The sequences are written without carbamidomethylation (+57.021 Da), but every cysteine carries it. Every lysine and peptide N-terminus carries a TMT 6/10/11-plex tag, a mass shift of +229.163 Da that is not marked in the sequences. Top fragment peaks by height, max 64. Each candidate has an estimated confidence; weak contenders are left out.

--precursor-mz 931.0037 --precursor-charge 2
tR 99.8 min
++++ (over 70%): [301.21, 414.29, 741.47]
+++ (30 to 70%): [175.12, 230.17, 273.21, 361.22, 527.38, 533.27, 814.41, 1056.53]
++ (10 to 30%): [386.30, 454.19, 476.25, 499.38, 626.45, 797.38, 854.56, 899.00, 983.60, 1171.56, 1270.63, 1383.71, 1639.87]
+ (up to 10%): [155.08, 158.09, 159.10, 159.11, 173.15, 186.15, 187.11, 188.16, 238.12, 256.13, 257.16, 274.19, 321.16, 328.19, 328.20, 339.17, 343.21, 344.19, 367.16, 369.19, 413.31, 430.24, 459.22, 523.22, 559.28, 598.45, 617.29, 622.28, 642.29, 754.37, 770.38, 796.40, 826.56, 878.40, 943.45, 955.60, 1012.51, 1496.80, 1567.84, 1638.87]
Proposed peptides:
* AILVDLEPGTM(ox)DSVR: firm, 99%
Mods: oxidation on M11; Mass error: +3.4 ppm
Fragment ions: 301.21 [b1] | 414.29 [b2] | 741.47 [b5] | 361.22 [y3] | 814.41 [y8-CH4SO] | 230.17 [intact tag] | 527.38 [b3] | 1056.53 [y10-CH4SO] | 175.12 [y1] | 273.21 [a1] | 983.60 [b7] | 386.30 [a2] | 854.56 [b6] | 626.45 [b4] | 899.00 [precursor-CH4SO 2+] | 1383.71 [y13-CH4SO] | 1171.56 [y11-CH4SO] | 1270.63 [y12-CH4SO] | 499.38 [a3] | 476.25 [y4] | 274.19 [y2] | 1496.80 [y14-CH4SO] | 158.09 [y1-NH3] | 256.13 [int(PGT)] | 943.45 [y9-CH4SO] | 598.45 [a4] | 159.11 [int(SV-CO)] | 955.60 [a7] | 826.56 [a6] | 344.19 [y3-NH3] | 257.16 [y2-NH3] | 328.19 [int(LVD)] | 459.22 [y4-NH3] | 559.28 [y5-CH4SO] | 187.11 [int(SV)] | 878.40 [y8] | 238.12 [int(PGT-H2O)] | 155.08 [int(PG)] | 343.21 [y3-H2O]

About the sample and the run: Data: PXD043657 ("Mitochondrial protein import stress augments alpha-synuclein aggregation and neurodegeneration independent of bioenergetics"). Sample species: Mus musculus. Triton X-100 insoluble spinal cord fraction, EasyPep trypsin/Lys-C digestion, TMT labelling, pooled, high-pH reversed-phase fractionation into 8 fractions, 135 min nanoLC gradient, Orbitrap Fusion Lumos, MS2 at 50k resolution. Recorded for this sample: material: spinal cord, Triton X-100 insoluble fraction; extract: 0.5% Triton X-100 insoluble fraction. The protease used was trypsin. Data acquired on Orbitrap Fusion Lumos.